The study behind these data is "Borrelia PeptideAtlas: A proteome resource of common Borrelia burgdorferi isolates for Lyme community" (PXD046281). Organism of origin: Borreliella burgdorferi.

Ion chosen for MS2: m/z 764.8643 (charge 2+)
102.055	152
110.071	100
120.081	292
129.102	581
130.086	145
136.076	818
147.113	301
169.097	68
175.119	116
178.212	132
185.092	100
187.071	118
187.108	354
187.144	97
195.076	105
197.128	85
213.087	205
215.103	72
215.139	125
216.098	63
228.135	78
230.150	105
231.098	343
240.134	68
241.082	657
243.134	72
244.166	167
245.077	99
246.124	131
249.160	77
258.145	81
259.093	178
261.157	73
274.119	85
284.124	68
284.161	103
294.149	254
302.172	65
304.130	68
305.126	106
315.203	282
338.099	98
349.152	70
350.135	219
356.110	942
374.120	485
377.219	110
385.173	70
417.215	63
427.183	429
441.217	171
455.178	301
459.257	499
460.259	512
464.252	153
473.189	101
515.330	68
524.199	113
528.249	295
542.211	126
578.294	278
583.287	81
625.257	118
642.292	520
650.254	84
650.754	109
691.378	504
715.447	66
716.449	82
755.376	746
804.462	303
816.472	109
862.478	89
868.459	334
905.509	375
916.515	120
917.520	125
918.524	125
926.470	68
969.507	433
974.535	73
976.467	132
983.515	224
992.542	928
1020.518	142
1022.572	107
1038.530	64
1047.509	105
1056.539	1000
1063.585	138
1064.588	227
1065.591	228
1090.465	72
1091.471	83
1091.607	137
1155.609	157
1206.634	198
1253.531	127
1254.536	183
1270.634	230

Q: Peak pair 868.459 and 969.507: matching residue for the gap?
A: The gap comes to 101.048. The residue that fits is threonine (T), residue mass 101.048.

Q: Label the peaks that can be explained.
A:
y1: 147.113
y2: 294.149
y3: 441.217
y4: 528.249
y5: 642.292
y6: 755.376
y7: 868.459
y8: 969.507
y9: 1056.539
y10: 1155.609
y11: 1270.634
b2: 259.093
b3: 374.120
b4: 473.189
y1-H2O: 129.102
y1-NH3: 130.086
y2-CH4SO: 230.150
y3-CH4SO: 377.219
y4-CH4SO: 464.252
y5-CH4SO: 578.294
y6-CH4SO: 691.378
y7-CH4SO: 804.462
y8-CH4SO: 905.509
y9-CH4SO: 992.542
y9-H2O: 1038.530
y10-CH4SO: 1091.607
y11-CH4SO: 1206.634
b2-H2O: 241.082
b3-H2O: 356.110
b4-H2O: 455.178
b5-H2O: 542.211
a1: 102.055
a2: 231.098
internal-VS-H2O: 169.097
internal-VS: 187.108
internal-TI-CO: 187.144
internal-TI-H2O: 197.128
internal-DV: 215.103
internal-TI: 215.139
internal-IN: 228.135
internal-ED: 245.077
internal-STI-H2O: 284.161
internal-STI: 302.172
internal-NSF: 349.152
imm. F: 120.081

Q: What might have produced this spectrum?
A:
1) EEDVSTIINSFM(ox)K, probability 99%